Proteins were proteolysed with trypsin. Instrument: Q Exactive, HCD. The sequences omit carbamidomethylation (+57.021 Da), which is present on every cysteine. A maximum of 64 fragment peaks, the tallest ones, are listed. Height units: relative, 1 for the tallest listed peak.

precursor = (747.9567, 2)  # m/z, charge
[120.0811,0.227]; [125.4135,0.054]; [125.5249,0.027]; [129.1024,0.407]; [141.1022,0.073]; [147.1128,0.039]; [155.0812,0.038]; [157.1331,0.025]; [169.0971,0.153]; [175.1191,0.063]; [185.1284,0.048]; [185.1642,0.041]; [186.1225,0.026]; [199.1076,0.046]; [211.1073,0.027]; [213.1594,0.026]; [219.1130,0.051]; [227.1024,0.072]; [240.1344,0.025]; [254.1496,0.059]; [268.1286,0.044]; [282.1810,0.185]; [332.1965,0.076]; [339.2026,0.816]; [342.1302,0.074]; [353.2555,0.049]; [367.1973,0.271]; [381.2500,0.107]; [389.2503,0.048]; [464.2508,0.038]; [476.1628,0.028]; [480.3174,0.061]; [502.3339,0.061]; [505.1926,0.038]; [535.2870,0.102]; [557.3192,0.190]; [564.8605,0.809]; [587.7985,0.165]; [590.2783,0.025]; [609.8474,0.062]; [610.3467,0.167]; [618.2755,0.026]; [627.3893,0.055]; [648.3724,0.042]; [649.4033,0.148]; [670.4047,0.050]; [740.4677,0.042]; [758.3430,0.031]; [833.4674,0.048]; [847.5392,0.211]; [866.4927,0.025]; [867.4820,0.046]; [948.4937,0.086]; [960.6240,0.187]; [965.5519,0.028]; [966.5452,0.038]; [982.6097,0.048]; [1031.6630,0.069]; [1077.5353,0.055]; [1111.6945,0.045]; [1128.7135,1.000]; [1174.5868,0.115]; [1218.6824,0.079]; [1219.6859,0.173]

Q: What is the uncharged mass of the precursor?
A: 1493.899 Da. Working: subtract the proton mass 1.00728 from the m/z, then multiply by 2.

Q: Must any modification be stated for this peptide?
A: Yes. Reportable: cyclisation to pyroglutamate on the N-terminus.

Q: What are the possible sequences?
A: [Gln->pyro-Glu]-QVGVPALVVFLNKK
Conf.: secure

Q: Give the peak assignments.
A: 120.08 F immonium; 129.10 y1-H2O; 141.10 int(PA-CO); 147.11 y1; 157.13 int(AL-CO); 169.10 int(PA); 185.13 int(AL); 185.16 int(LV-CO); 211.11 b2; 213.16 int(LV); 240.13 a3; 254.15 int(GVP); 268.13 b3; 282.18 int(PAL); 339.20 a4; 367.20 b4; 381.25 int(VPAL); 389.25 y3; 464.25 b5; 480.32 int(PALVV); 502.33 y4; 535.29 b6; 564.86 y10++; 627.39 int(PALVVF); 648.37 b7; 649.40 y5; 847.54 y7; 960.62 y8; 1031.66 y9; 1111.69 y10-NH3; 1128.71 y10

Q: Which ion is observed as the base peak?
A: The signal at m/z 1128.7135 is annotated y10: the last 10 residues (PALVVFLNKK), charge 1+.

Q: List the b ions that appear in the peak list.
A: b2, b3, b4, b5, b6 and b7.

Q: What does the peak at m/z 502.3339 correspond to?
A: The peak at m/z 502.3339 is assigned to y4, which represents the last 4 residues (LNKK), charge 1+.

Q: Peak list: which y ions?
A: y1, y3, y4, y5, y7, y8, y9 and y10.